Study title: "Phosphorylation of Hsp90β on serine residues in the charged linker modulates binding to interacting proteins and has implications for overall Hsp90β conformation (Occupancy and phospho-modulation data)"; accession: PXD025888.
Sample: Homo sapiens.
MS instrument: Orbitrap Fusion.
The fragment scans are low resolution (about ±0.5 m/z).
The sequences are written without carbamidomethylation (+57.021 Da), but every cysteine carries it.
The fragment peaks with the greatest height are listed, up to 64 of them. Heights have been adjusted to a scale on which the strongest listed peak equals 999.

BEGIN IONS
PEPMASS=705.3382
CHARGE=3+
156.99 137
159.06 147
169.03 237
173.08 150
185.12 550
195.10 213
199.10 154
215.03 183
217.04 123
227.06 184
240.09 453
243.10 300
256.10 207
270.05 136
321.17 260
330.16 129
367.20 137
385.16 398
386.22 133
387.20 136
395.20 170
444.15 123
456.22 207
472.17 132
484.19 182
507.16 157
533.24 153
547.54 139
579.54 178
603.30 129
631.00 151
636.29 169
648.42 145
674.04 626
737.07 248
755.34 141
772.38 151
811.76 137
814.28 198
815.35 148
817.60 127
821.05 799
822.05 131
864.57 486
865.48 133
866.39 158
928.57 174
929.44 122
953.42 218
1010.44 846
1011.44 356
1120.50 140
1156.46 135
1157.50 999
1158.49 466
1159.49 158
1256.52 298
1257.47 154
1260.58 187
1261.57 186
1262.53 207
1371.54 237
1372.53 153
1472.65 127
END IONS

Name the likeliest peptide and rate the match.
GSLESPATDVFGSTEEGEK[+8.0142]R[+10.0083]
Confidence in the match: firm, 99%
Competing matches: none

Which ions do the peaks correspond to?
185.12: y1
321.17: y2
507.16: y4
636.29: y5
866.39: y7
953.42: y8
1010.44: y9
1157.50: y10
579.54: y10²⁺
1256.52: y11
1371.54: y12
1472.65: y13
737.07: y13²⁺
772.38: y14²⁺
821.05: y15²⁺
864.57: y16²⁺
387.20: b4
240.09: b3-H2O
456.22: b5-H2O
1011.44: y9 isotope
1158.49: y10 isotope
1257.47: y11 isotope
1372.53: y12 isotope

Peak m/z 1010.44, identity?
The peak at m/z 1010.44 is the ion y9, which here means the last 9 residues (GSTEEGEKR), charge 1+.

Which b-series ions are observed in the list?
b4.

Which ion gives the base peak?
That peak, m/z 1157.50, is y10: the last 10 residues (FGSTEEGEKR), charge 1+.